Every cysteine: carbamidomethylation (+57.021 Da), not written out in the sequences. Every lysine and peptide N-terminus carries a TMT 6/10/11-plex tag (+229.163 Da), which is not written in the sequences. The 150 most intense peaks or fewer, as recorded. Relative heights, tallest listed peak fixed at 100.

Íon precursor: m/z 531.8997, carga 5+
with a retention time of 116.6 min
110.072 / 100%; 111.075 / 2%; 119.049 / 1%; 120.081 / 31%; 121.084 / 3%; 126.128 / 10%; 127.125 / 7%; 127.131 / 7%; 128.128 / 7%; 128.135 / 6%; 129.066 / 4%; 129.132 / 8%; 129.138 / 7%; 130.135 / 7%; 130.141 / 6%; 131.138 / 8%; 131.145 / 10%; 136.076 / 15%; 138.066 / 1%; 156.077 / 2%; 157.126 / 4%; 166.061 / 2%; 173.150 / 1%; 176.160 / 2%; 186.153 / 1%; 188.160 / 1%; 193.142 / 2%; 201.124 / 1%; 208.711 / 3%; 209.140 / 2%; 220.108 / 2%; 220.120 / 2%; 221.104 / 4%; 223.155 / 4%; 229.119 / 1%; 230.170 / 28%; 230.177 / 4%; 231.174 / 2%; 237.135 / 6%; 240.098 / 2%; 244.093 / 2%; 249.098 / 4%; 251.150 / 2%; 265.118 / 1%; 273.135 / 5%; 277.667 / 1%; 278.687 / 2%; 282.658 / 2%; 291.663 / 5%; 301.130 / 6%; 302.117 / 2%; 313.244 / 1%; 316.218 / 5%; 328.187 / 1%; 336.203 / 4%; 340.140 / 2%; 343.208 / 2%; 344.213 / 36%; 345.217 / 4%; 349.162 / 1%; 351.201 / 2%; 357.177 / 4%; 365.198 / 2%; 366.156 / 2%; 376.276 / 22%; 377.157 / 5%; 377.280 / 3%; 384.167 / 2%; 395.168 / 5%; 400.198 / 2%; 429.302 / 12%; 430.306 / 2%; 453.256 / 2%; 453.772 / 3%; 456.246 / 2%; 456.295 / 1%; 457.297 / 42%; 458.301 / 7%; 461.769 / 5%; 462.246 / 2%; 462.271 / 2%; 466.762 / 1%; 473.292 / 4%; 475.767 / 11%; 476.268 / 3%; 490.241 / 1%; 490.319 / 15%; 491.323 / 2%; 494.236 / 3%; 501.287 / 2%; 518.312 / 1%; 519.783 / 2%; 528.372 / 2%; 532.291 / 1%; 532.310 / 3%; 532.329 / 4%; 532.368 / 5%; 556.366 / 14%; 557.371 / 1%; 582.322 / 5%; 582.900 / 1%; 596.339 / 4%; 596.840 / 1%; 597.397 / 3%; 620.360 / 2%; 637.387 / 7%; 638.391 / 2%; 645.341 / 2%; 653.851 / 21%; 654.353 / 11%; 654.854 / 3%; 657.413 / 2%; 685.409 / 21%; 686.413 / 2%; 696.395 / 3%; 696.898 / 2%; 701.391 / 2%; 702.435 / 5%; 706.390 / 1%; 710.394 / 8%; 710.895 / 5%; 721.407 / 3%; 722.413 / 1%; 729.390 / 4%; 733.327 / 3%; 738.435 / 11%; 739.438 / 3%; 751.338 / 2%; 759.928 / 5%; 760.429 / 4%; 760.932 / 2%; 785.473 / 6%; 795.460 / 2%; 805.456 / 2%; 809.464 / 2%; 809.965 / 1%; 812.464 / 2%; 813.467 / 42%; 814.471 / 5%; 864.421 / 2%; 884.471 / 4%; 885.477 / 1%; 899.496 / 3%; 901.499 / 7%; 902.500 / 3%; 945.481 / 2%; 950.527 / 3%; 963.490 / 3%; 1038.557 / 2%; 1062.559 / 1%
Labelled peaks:
- 110.072: Imm-H
- 457.297: b2
- 813.467: b5
- 344.213: b1
- 120.081: Imm-F
- 230.170: intact tag
- 376.276: y1
- 685.409: b4
- 653.851: b9^2
- 136.076: Imm-Y
- 490.319: y2
- 556.366: b3
- 429.302: a2
- 475.767: b6^2
- 654.353: b9^2 M+1
- 738.435: y4
- 131.145: reporter
- 126.128: reporter
- 129.132: reporter
- 710.394: b10^2
- 131.138: reporter
- 901.499: y5
- 129.138: reporter
- 130.135: reporter
- 458.301: b2 M+1
- 127.131: reporter
- 128.128: reporter
- 637.387: y3
- 127.125: reporter
- 785.473: a5
- 128.135: reporter
- 237.135: internal-VH
- 130.141: reporter
- 301.130: internal-HY
- 316.218: a1
- 273.135: internal-HY-28
- 814.471: b5 M+1
- 377.157: internal-EQH-18
- 710.895: b10^2 M+1
- 395.168: internal-EQH
- 759.928: b11^2
- 596.339: b8^2
- 223.155: internal-HI-28
- 357.177: internal-VEQ
- 760.429: b11^2 M+1
- 473.292: y2-17
- 336.203: internal-VVH
- 345.217: b1 M+1
- 884.471: y5-17
- 721.407: y4-17
- 476.268: b6^2 M+1
- 739.438: y4 M+1
- 494.236: internal-VEQH
- 902.500: y5 M+1
- 654.854: b9^2 M+2
- 950.527: b6
- 377.280: y1 M+1
- 121.084: Imm-F M+1
- 111.075: Imm-H M+1
- 491.323: y2 M+1
- 1038.557: y6
- 638.391: y3 M+1
- 686.413: b4 M+1
- 244.093: internal-QD
- 400.198: internal-VHY
- 430.306: a2 M+1
- 620.360: y3-17
- 251.150: internal-HI
- 456.246: internal-QDIV
- 657.413: a4
- 231.174: intact tag M+1
- 795.460: b5-18
- 760.932: b11^2 M+2
- 528.372: a3
- 209.140: internal-VH-28
- 645.341: b9-17^2
- 701.391: b10-18^2
- 519.783: y6^2
- 809.464: b12^2
- 201.124: internal-VE-28
- 466.762: b6-18^2
- 328.187: internal-DIV
- 809.965: b12^2 M+1
- 229.119: internal-VE
- 557.371: b3 M+1
- 596.840: b8^2 M+1
- 722.413: y4-17 M+1
- 885.477: y5-17 M+1
- 265.118: internal-YT
Ranking:
  NLVEQHIQDIVVHYTFNK - near certain
PTMs: only the fixed ones
Molecular formula: C116[13C]8H193N29[15N]2O33
Backbone bonds with an ion: 16 of 17
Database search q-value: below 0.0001
Protein: Dolichyl-diphosphooligosaccharide--protein glycosyltransferase subunit 1 (RPN1, P04843)
Location: 415-432
Species: Homo sapiens
Measured neutral mass: 2654.462 Da

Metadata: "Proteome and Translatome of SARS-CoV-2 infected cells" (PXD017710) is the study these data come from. The biological source of the sample is Homo sapiens. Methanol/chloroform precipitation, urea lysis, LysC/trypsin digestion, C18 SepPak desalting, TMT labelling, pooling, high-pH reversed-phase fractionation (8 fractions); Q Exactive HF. Experimental condition: run type: fraction series; material: cells; fraction: 7. Digestion: trypsin. Instrument: Q Exactive HF; fragmentation: HCD.